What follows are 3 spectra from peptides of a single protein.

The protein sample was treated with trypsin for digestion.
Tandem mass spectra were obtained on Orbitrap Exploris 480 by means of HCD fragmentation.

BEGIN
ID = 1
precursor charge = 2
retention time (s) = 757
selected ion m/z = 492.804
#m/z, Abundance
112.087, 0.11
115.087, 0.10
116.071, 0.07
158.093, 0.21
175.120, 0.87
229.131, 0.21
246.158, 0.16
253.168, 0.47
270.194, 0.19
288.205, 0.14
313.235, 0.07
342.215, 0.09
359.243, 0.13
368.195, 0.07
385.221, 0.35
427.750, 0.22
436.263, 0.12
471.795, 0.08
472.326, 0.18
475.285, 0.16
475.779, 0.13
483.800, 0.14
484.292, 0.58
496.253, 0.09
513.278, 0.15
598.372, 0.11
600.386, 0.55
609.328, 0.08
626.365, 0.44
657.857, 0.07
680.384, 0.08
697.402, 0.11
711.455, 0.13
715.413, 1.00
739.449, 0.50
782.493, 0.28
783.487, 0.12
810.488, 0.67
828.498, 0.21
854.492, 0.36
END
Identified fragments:
| m/z | ion |
|---|---|
| 175.120 | y(1) |
| 246.158 | y(2) |
| 359.243 | y(3) |
| 472.326 | y(4) |
| 600.386 | y(5) |
| 715.413 | y(6) |
| 436.263 | y(7)(2+) |
| 270.194 | b(2) |
| 385.221 | b(3) |
| 513.278 | b(4) |
| 626.365 | b(5) |
| 739.449 | b(6) |
| 810.488 | b(7) |
| 158.093 | y(1)-17 |
| 229.131 | y(2)-17 |
| 342.215 | y(3)-17 |
| 697.402 | y(6)-18 |
| 854.492 | y(7)-17 |
| 427.750 | y(7)-17(2+) |
| 253.168 | b(2)-17 |
| 368.195 | b(3)-17 |
| 496.253 | b(4)-17 |
| 598.372 | a(5) |
| 711.455 | a(6) |
| 782.493 | a(7) |
| 483.800 | precursor-18(2+) |
| 484.292 | precursor-17(2+) |
| 112.087 | immonium R-17 |
Best candidate: LRDQLLAR
Probability: 99%

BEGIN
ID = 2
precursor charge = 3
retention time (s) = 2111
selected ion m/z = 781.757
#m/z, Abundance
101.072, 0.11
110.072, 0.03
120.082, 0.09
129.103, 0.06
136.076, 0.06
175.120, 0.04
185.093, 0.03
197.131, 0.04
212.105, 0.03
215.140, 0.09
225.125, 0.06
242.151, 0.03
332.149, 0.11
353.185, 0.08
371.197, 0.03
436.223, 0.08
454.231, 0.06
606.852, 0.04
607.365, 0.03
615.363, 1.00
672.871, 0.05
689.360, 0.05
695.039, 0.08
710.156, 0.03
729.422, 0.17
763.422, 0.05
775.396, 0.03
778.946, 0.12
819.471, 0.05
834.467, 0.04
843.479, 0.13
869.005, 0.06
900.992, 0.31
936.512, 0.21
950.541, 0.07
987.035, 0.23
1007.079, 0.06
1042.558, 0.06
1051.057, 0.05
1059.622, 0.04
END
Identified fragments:
| m/z | ion |
|---|---|
| 175.120 | y(1) |
| 615.363 | y(11)(2+) |
| 672.871 | y(12)(2+) |
| 729.422 | y(13)(2+) |
| 778.946 | y(14)(2+) |
| 843.479 | y(15)(2+) |
| 900.992 | y(16)(2+) |
| 936.512 | y(17)(2+) |
| 987.035 | y(18)(2+) |
| 1051.057 | y(19)(2+) |
| 371.197 | b(3) |
| 606.852 | y(11)-17(2+) |
| 834.467 | y(15)-18(2+) |
| 1042.558 | y(19)-17(2+) |
| 225.125 | b(2)-18 |
| 353.185 | b(3)-18 |
| 454.231 | b(4)-18 |
| 215.140 | a(2) |
| 242.151 | LQ internal |
| 101.072 | immonium Q |
| 120.082 | immonium F |
Best candidate: ELQTADEVLDPQALTIGFARR
Probability: 99%

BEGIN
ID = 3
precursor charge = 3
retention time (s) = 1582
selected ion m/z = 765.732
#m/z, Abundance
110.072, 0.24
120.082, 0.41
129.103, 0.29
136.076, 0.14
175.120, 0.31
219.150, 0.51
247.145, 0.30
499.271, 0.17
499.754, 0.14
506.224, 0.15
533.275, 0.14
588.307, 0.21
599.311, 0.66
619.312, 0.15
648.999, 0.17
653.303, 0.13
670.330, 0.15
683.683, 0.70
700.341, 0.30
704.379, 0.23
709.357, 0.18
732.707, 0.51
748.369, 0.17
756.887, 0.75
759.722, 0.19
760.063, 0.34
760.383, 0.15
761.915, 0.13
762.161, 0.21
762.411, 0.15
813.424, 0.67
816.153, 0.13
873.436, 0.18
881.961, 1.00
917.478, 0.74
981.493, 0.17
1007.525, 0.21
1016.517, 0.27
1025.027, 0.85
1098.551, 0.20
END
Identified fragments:
| m/z | ion |
|---|---|
| 175.120 | y(1) |
| 499.271 | y(7)(2+) |
| 599.311 | y(9)(2+) |
| 700.341 | y(11)(2+) |
| 756.887 | y(12)(2+) |
| 813.424 | y(13)(2+) |
| 881.961 | y(14)(2+) |
| 917.478 | y(15)(2+) |
| 981.493 | y(16)(2+) |
| 1025.027 | y(17)(2+) |
| 683.683 | y(17)(3+) |
| 732.707 | y(18)(3+) |
| 247.145 | b(2) |
| 533.275 | b(5) |
| 670.330 | b(6) |
| 1098.551 | b(10) |
| 748.369 | y(12)-17(2+) |
| 873.436 | y(14)-17(2+) |
| 1016.517 | y(17)-17(2+) |
| 653.303 | b(6)-17 |
| 219.150 | a(2) |
| 759.722 | precursor-18(3+) |
| 760.063 | precursor-17(3+) |
| 110.072 | immonium H |
| 120.082 | immonium F |
Best candidate: VFSQAHLISDAELWRTHER
Probability: 99%

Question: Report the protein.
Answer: Alpha-glucan phosphorylase (C3Y92_19675, A0A4P6HPV6, Solidesulfovibrio carbinolicus).

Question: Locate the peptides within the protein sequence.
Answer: VFSQAHLISDAELWRTHER (442-460), LRDQLLAR (473-480), ELQTADEVLDPQALTIGFARR (486-506).

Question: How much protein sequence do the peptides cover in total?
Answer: Of the 856 residues in the protein, the peptides cover 48, or 6%.